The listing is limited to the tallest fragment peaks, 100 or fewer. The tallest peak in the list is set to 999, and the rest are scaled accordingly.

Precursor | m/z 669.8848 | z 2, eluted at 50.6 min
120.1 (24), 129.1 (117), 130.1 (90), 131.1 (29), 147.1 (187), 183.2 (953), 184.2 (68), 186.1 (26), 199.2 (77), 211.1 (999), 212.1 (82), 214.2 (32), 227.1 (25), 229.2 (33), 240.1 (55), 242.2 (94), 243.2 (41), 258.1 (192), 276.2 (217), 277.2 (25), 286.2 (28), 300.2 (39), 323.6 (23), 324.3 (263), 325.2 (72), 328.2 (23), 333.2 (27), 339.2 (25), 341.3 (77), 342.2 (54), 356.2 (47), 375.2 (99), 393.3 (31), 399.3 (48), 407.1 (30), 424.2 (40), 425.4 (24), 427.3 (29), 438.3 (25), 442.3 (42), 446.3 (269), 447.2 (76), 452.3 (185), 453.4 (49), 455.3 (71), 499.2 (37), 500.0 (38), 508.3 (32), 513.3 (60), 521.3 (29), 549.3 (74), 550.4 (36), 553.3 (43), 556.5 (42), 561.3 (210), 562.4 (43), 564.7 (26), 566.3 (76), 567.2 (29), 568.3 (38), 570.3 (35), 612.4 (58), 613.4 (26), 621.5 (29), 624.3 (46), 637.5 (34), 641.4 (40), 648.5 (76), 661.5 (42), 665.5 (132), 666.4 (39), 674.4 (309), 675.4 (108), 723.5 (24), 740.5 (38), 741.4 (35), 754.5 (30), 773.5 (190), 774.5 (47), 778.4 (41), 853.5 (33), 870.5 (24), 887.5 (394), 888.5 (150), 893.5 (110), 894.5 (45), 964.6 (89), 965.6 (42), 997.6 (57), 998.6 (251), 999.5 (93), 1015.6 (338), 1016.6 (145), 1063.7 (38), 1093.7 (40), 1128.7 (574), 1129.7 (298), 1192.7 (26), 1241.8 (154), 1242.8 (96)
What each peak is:
147.1 y1
276.2 y2
375.2 y3
446.3 y4
561.3 y5
674.4 y6
773.5 y7
887.5 y8
1015.6 y9
1128.7 y10
1241.8 y11
211.1 b2
324.3 b3
452.3 b4
566.3 b5
665.5 b6
778.4 b7
893.5 b8
964.6 b9
1063.7 b10
1192.7 b11
129.1 y1-H2O
258.1 y2-H2O
870.5 y8-NH3
997.6 y9-H2O
998.6 y9-NH3
549.3 b5-NH3
648.5 b6-NH3
183.2 a2
424.2 a4
637.5 a6
447.2 y4 isotope
453.4 b4 isotope
550.4 b5-NH3 isotope
562.4 y5 isotope
567.2 b5 isotope
666.4 b6 isotope
675.4 y6 isotope
774.5 y7 isotope
888.5 y8 isotope
894.5 b8 isotope
965.6 b9 isotope
999.5 y9-NH3 isotope
1016.6 y9 isotope
1129.7 y10 isotope
1242.8 y11 isotope
Putative peptide: PLLQNVLDAVEK
Estimated confidence: confident
Modifications: none
Calculated monoisotopic mass: 1337.7555 Da
Precursor error: -0.3 ppm
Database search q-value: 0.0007
Protein: Extracellular solute-binding protein family 1 (Ccel_1133, B8HZZ0)
Protein positions: 389-400
Protein's organism: Ruminiclostridium cellulolyticum
Observed mass: 1337.755 Da
Order taken from the database: none

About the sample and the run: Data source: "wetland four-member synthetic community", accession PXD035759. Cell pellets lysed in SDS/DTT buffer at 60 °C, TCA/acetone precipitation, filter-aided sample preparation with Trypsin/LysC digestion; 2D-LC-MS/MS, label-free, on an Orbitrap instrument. The proteins underwent trypsin digestion. These are HCD spectra acquired on LTQ Orbitrap Elite. Fragment tolerance: 0.5 m/z.